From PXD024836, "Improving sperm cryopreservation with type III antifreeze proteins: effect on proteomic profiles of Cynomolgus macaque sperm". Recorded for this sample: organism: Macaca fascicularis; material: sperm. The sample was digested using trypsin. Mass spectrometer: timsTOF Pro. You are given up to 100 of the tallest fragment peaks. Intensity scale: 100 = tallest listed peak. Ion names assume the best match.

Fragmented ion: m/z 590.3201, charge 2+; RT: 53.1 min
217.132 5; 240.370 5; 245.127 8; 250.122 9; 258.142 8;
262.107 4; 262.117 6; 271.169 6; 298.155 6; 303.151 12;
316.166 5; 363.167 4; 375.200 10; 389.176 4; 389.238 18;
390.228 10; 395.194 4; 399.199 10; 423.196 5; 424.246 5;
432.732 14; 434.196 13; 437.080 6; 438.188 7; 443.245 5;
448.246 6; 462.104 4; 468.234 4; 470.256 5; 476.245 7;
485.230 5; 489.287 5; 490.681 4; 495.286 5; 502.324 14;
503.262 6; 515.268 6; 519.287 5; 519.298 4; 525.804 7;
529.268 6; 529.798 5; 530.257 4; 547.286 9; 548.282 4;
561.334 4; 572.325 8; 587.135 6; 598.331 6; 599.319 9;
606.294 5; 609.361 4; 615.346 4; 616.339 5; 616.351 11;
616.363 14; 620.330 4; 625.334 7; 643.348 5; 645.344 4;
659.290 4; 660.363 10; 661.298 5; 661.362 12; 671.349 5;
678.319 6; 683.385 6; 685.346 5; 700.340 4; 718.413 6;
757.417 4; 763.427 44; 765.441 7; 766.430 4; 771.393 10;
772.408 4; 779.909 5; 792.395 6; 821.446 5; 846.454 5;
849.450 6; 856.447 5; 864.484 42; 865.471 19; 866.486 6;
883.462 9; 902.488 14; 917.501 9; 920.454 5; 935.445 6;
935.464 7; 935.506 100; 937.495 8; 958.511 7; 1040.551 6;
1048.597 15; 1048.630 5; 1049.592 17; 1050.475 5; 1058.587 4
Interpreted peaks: y3 +LEK = 389.238; y4 +L = 502.324; y5 +N = 616.363; y6 +F = 763.427; y7 +T = 864.484; y8 +A = 935.506; y9 +L = 1048.597; b2 +ML = 245.127; b3 +A = 316.166; b6 +TFN = 678.319; y2-H2O = 258.142; y7-H2O = 846.454; y8-H2O = 917.501; b3-H2O = 298.155; b4-H2O = 399.199; b6-NH3 = 661.298; a2 = 217.132; internal-FNL = 375.200; internal-NLLE = 470.256; internal-TFNL = 476.245; y9 isotope = 1049.592
Hits: {"MLATFNLLEK": "very strong, 99%"}
Modified residues: none
Formula: C54H90N12O15S
Calculated monoisotopic mass: 1178.6369 Da
Cleavages seen: 7 of 9
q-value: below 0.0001
Observed mass: 1178.626 Da